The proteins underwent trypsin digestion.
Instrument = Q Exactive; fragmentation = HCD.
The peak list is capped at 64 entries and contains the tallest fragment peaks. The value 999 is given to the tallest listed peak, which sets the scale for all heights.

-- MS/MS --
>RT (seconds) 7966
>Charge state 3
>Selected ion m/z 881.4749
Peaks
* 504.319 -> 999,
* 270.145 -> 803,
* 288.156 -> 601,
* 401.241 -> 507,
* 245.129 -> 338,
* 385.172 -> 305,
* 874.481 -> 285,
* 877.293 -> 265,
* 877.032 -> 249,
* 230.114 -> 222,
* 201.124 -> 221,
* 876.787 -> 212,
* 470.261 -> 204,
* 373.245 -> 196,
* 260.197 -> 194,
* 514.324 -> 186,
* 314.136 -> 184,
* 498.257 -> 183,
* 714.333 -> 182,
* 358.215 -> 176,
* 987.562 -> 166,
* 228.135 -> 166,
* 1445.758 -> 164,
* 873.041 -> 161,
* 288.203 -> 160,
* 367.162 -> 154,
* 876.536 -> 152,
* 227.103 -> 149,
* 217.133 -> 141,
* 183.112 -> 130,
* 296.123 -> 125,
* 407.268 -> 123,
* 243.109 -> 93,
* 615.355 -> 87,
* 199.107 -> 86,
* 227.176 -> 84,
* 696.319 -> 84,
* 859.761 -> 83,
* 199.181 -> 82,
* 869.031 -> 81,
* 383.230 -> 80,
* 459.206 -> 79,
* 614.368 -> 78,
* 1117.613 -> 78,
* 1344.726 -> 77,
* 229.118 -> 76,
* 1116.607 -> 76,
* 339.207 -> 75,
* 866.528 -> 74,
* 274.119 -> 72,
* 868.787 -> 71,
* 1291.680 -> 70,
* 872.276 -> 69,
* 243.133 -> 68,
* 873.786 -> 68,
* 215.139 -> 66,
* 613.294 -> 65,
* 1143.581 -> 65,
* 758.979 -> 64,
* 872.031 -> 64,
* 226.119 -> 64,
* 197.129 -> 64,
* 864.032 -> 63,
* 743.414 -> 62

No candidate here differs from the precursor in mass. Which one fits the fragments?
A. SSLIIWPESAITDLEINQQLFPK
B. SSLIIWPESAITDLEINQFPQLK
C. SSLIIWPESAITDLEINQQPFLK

C, i.e. SSLIIWPESAITDLEINQQPFLK. Matched ions (b and y): 10 for A, 10 for B and 12 for C.

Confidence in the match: 0.99
Fragment ions: y4+ = 504.319, b3-H2O+ = 270.145, b3+ = 288.156, b4+ = 401.241, int. PF = 245.129, int. PESA = 385.172, y7+ = 874.481, int. SL = 201.124, int. LEIN = 470.261, a4+ = 373.245, y2+ = 260.197, b5+ = 514.324, int. PES = 314.136, int. PESAI = 498.257, int. PFL = 358.215, y8+ = 987.562, int. IN = 228.135, y12+ = 1445.758, int. PE = 227.103, int. PF-CO = 217.133, int. SL-H2O = 183.112, int. PES-H2O = 296.123, y3+ = 407.268, int. NQ = 243.109, y10++ = 615.355, int. PE-CO = 199.107, int. LI = 227.176, int. LI-CO = 199.181, b4-H2O+ = 383.230, int. TDLE = 459.206, y9+ M+1 = 1117.613, y11+ = 1344.726, int. DL = 229.118, y9+ = 1116.607, int. LE = 243.133, int. IT = 215.139, int. QP = 226.119, int. IT-H2O = 197.129, y6-NH3+ = 743.414